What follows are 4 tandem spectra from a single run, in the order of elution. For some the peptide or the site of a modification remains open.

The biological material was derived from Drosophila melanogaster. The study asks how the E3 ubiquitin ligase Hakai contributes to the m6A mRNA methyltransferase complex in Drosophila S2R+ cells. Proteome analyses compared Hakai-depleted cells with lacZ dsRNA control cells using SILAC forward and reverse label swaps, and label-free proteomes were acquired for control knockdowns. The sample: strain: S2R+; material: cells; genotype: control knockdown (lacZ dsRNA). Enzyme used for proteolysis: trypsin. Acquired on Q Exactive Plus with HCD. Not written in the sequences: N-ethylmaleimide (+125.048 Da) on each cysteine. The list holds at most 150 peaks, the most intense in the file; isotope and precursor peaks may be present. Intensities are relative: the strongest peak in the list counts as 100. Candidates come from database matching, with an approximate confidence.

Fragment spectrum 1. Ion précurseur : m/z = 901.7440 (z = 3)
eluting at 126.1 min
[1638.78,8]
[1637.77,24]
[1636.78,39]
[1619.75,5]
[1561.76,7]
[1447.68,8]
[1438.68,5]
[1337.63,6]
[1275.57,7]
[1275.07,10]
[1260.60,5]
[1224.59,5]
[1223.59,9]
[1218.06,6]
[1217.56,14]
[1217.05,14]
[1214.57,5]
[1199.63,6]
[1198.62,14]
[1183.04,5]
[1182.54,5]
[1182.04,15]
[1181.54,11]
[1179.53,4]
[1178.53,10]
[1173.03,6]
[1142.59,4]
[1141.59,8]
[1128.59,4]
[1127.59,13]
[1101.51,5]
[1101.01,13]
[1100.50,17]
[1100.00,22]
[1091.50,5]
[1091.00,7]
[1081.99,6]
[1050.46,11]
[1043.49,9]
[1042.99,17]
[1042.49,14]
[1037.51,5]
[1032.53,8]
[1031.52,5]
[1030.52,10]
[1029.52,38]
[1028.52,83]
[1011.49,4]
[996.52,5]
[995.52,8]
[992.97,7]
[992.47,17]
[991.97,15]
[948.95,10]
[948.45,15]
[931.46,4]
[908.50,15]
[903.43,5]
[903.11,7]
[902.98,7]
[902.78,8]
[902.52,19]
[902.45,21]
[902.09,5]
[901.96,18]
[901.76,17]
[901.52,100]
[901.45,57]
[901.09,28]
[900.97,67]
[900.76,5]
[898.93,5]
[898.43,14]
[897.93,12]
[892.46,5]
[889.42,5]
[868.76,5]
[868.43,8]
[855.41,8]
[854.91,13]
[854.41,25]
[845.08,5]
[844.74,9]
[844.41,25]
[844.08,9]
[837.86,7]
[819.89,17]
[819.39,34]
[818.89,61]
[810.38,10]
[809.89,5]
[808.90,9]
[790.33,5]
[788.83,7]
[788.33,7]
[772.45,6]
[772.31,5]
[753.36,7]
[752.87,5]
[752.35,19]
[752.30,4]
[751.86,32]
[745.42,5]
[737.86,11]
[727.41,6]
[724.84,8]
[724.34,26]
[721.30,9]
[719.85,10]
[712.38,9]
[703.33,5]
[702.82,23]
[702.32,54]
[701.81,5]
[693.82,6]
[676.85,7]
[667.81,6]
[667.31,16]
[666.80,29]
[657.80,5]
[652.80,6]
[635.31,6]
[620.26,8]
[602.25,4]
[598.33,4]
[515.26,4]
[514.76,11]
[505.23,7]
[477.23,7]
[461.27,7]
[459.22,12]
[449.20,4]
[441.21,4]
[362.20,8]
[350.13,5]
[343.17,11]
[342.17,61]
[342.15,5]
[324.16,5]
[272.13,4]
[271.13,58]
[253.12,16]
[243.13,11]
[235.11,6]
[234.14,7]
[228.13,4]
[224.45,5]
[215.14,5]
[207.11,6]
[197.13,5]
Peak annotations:
234.14  y2
362.20  y3
461.27  y4
598.33  y5
712.38  y6
908.50  y8
995.52  y9
1223.59  y10
1337.63  y11
1438.68  y12
1636.78  y14
818.89  y14 2+
854.41  y15 2+
897.93  y16 2+
948.45  y17 2+
991.97  y18 2+
1042.49  y19 2+
1100.00  y20 2+
1181.54  y21 2+
1217.05  y22 2+
271.13  b2
342.17  b3
505.23  b4
620.26  b5
721.30  b6
1619.75  y14-NH3
809.89  y14-H2O 2+
810.38  y14-NH3 2+
889.42  y16-NH3 2+
1091.00  y20-H2O 2+
1173.03  y21-NH3 2+
253.12  b2-H2O
324.16  b3-H2O
602.25  b5-H2O
790.33  b7-H2O
243.13  a2
477.23  a4
197.13  int(PV)
207.11  int(AY-CO)
228.13  int(VQ)
235.11  int(AY)
350.13  int(DAY)
272.13  b2 isotope
343.17  b3 isotope
819.39  y14 2+ isotope
819.89  y14 2+ 2nd isotope
854.91  y15 2+ isotope
855.41  y15 2+ 2nd isotope
898.43  y16 2+ isotope
898.93  y16 2+ 2nd isotope
948.95  y17 2+ isotope
992.47  y18 2+ isotope
992.97  y18 2+ 2nd isotope
996.52  y9 isotope
1042.99  y19 2+ isotope
1043.49  y19 2+ 2nd isotope
1091.50  y20-H2O 2+ isotope
1100.50  y20 2+ isotope
1101.01  y20 2+ 2nd isotope
1101.51  y20 2+ 3rd isotope
1182.04  y21 2+ isotope
1182.54  y21 2+ 2nd isotope
1183.04  y21 2+ 3rd isotope
1217.56  y22 2+ isotope
1218.06  y22 2+ 2nd isotope
1224.59  y10 isotope
1637.77  y14 isotope
1638.78  y14 2nd isotope
Shortlist:
- (ac)-LDAYDTSTSAPTTNCSPVNHVQSK	0.80
- another sequence or form	0.20
Neutral mass: 2702.210 Da

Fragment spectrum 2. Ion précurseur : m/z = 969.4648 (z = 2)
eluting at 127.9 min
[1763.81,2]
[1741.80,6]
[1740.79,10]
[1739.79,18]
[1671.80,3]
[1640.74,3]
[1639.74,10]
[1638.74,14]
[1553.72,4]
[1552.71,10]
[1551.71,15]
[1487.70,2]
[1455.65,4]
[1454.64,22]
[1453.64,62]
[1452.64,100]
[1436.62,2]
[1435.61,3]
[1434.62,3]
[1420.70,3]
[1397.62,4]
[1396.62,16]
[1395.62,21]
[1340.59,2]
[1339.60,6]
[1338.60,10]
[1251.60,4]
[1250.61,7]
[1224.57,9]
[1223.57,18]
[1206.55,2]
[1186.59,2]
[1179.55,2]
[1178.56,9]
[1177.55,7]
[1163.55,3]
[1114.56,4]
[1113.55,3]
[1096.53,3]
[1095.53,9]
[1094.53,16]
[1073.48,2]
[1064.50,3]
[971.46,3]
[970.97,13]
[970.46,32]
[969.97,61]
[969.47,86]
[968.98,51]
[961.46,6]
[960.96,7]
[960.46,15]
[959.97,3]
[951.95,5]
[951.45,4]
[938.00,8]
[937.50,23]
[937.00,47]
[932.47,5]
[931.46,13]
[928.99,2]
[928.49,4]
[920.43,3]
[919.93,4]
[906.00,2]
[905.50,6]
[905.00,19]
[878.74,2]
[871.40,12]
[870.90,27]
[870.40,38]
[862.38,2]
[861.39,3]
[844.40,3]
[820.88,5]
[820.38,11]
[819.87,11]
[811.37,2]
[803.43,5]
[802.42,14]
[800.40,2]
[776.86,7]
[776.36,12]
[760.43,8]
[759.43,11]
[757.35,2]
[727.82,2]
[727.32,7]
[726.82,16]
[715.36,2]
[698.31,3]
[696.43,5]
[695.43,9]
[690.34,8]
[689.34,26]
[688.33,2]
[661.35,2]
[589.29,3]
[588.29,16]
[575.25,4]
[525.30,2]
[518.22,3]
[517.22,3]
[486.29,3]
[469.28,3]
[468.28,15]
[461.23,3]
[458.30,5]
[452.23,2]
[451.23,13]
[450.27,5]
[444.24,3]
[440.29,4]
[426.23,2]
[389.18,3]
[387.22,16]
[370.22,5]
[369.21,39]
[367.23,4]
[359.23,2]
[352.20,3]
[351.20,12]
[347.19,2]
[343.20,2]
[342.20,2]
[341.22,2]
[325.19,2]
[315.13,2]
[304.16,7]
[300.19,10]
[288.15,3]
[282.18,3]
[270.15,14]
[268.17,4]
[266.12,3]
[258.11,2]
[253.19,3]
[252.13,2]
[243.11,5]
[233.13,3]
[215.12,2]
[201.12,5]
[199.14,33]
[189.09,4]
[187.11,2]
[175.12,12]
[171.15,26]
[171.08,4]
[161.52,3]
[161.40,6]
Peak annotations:
347.19  y3
461.23  y4
661.35  y6
1064.50  y9
1250.61  y11
1420.70  y13
389.18  b3
575.25  b5
688.33  b6
243.11  b2-H2O
757.35  b7-H2O
233.13  a2
960.46  parent-H2O 2+
969.47  parent 2+
960.96  parent-H2O 2+ isotope
961.46  parent-H2O 2+ 2nd isotope
969.97  parent 2+ isotope
970.46  parent 2+ 2nd isotope
970.97  parent 2+ 3rd isotope
1251.60  y11 isotope
Shortlist:
- (ac)-AFQEGLSVQM(ox)QSLNAEK	0.40
- another sequence or form	0.60
Neutral mass: 1936.915 Da

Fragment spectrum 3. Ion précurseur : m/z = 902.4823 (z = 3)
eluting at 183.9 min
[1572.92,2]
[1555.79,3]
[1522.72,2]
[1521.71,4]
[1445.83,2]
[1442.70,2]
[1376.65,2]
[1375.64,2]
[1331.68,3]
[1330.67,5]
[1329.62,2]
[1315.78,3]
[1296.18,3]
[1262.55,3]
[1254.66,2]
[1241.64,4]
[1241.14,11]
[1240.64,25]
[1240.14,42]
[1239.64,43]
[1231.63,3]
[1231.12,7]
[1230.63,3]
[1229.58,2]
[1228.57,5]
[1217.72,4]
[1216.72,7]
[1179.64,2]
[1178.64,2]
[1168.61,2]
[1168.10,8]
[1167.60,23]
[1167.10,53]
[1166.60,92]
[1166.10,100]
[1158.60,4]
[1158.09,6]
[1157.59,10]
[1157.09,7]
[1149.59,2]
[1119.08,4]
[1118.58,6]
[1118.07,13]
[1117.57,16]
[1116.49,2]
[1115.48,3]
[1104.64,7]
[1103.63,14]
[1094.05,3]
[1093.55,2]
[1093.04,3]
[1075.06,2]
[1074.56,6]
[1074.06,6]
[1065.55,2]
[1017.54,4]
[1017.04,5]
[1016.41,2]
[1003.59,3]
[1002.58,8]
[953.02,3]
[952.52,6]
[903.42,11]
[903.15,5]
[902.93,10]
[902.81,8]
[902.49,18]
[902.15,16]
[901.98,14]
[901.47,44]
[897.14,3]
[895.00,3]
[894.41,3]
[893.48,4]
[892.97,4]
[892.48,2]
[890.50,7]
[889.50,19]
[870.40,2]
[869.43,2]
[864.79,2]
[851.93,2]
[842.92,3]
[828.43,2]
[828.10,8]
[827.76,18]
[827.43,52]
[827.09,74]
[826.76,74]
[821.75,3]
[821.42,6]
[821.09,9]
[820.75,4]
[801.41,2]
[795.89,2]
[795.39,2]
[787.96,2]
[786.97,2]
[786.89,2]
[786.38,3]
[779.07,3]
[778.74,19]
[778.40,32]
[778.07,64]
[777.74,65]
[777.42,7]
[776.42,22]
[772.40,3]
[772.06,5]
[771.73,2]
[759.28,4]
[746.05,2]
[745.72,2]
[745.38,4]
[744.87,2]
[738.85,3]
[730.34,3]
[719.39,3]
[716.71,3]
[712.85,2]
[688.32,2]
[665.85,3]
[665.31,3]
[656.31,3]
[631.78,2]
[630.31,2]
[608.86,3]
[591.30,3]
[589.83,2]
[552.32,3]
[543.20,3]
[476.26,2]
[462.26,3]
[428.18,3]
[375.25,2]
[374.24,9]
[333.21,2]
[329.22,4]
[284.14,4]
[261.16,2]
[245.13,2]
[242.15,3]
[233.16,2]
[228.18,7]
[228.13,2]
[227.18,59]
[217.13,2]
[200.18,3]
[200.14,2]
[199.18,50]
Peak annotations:
333.21  y3
462.26  y4
591.30  y5
719.39  y6
776.42  y7
889.50  y8
1002.58  y9
1103.63  y10
552.32  y10 2+
1216.72  y11
608.86  y11 2+
1315.78  y12
1572.92  y14
786.97  y14 2+
895.00  y16 2+
952.52  y17 2+
1017.04  y18 2+
1074.06  y19 2+
1117.57  y20 2+
1166.10  y21 2+
777.74  y21 3+
1239.64  y22 2+
826.76  y22 3+
1296.18  y23 2+
227.18  b2
374.24  b3
801.41  b7
744.87  b13 2+
851.93  b15 2+
1065.55  y19-NH3 2+
1157.09  y21-H2O 2+
1230.63  y22-H2O 2+
1231.12  y22-NH3 2+
1115.48  b10-NH3
842.92  b15-H2O 2+
199.18  a2
902.15  parent 3+
217.13  int(FP-CO)
233.16  int(IF-CO)
245.13  int(FP)
261.16  int(IF)
428.18  int(PSNE)
543.20  int(PSNED)
200.18  a2 isotope
228.18  b2 isotope
375.25  b3 isotope
777.42  y7 isotope
778.07  y21 3+ isotope
778.40  y21 3+ 2nd isotope
778.74  y21 3+ 3rd isotope
827.09  y22 3+ isotope
827.43  y22 3+ 2nd isotope
827.76  y22 3+ 3rd isotope
890.50  y8 isotope
902.49  parent 3+ isotope
953.02  y17 2+ isotope
1003.59  y9 isotope
1017.54  y18 2+ isotope
1074.56  y19 2+ isotope
1075.06  y19 2+ 2nd isotope
1104.64  y10 isotope
1116.49  b10-NH3 isotope
1118.07  y20 2+ isotope
1118.58  y20 2+ 2nd isotope
1119.08  y20 2+ 3rd isotope
1157.59  y21-H2O 2+ isotope
1158.09  y21-H2O 2+ 2nd isotope
1158.60  y21-H2O 2+ 3rd isotope
1166.60  y21 2+ isotope
1167.10  y21 2+ 2nd isotope
1167.60  y21 2+ 3rd isotope
1217.72  y11 isotope
1231.63  y22-NH3 2+ isotope
1240.14  y22 2+ isotope
1240.64  y22 2+ 2nd isotope
1241.14  y22 2+ 3rd isotope
Shortlist:
- IIFPSNEDTDKEVITIIGKEESVK picked at isotope +1	0.99
Mods: none; Protein: Drosophila dodeca-satellite protein 1 (Dp1, Q9U982); Species: Drosophila melanogaster; Neutral mass: 2704.425 Da (M+1 peak); Order taken from the database: T9-D10, K11-E12, S22-K24

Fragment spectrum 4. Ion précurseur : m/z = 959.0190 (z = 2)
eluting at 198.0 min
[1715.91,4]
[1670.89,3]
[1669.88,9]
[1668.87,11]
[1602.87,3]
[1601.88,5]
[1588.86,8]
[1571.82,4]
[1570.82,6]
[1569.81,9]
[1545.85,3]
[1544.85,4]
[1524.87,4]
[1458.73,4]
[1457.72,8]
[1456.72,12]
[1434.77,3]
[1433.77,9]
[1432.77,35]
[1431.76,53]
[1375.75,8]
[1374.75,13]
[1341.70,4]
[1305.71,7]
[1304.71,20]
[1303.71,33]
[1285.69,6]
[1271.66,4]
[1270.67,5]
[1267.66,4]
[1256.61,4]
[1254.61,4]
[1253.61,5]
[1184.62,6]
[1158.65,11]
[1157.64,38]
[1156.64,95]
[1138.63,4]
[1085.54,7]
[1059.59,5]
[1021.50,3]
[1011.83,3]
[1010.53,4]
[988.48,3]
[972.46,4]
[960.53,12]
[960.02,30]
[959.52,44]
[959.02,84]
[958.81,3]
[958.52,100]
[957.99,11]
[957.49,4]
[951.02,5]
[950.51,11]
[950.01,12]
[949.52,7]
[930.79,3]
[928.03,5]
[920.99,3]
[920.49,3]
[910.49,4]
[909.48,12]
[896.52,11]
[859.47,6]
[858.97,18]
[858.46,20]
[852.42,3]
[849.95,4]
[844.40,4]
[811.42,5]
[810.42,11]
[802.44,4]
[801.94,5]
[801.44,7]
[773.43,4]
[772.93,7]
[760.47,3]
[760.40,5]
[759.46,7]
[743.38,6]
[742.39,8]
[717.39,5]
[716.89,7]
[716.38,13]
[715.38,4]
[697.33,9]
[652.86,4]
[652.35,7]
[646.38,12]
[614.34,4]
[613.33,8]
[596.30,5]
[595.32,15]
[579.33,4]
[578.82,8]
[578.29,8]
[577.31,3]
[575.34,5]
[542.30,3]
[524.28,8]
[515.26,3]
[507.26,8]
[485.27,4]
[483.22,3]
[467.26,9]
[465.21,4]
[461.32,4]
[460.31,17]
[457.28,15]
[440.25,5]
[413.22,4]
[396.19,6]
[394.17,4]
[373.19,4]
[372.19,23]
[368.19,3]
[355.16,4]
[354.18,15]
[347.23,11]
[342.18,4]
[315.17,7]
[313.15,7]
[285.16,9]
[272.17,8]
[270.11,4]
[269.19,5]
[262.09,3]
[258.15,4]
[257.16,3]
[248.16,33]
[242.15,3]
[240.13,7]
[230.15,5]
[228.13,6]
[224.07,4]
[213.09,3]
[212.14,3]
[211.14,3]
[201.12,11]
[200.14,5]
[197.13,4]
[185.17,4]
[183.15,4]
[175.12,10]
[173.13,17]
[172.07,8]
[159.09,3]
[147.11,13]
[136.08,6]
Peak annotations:
147.11  y1
248.16  y2
347.23  y3
460.31  y4
575.34  y5
646.38  y6
759.46  y7
896.52  y8
1059.59  y9
1156.64  y10
578.82  y10 2+
1303.71  y11
652.35  y11 2+
1374.75  y12
1431.76  y13
716.38  y13 2+
1544.85  y14
772.93  y14 2+
1601.88  y15
801.44  y15 2+
1715.91  y16
858.46  y16 2+
201.12  b2
315.17  b3
372.19  b4
485.27  b5
542.30  b6
613.33  b7
760.40  b8
1270.67  b12
1341.70  b13
1456.72  b14
1569.81  b15
1668.87  b16
230.15  y2-H2O
1138.63  y10-H2O
1285.69  y11-H2O
849.95  y16-NH3 2+
354.18  b4-H2O
355.16  b4-NH3
467.26  b5-H2O
524.28  b6-H2O
595.32  b7-H2O
596.30  b7-NH3
742.39  b8-H2O
173.13  a2
457.28  a5
949.52  parent-H2O 2+
950.01  parent-NH3 2+
958.52  parent 2+
172.07  int(NG)
200.14  int(IN-CO)
228.13  int(IN)
242.15  int(LGA)
285.16  int(ING)
342.18  int(NGLG)
697.33  int(PYHLAD)
136.08  immonium Y
373.19  b4 isotope
461.32  y4 isotope
579.33  y10 2+ isotope
614.34  b7 isotope
652.86  y11 2+ isotope
716.89  y13 2+ isotope
717.39  y13 2+ 2nd isotope
760.47  y7 isotope
773.43  y14 2+ isotope
801.94  y15 2+ isotope
802.44  y15 2+ 2nd isotope
858.97  y16 2+ isotope
859.47  y16 2+ 2nd isotope
950.51  parent-NH3 2+ isotope
951.02  parent-NH3 2+ 2nd isotope
959.02  parent 2+ isotope
959.52  parent 2+ 2nd isotope
960.02  parent 2+ 3rd isotope
1157.64  y10 isotope
1158.65  y10 2nd isotope
1271.66  b12 isotope
1304.71  y11 isotope
1305.71  y11 2nd isotope
1375.75  y12 isotope
1432.77  y13 isotope
1433.77  y13 2nd isotope
1434.77  y13 3rd isotope
1457.72  b14 isotope
1458.73  b14 2nd isotope
1545.85  y14 isotope
1570.82  b15 isotope
1571.82  b15 2nd isotope
1602.87  y15 isotope
1669.88  b16 isotope
1670.89  b16 2nd isotope
Shortlist:
- SINGLGAFPYHLADIVTK picked at isotope +1	0.99
Mods: none; Neutral mass: 1916.023 Da (M+1 peak); Order taken from the database: S1-I2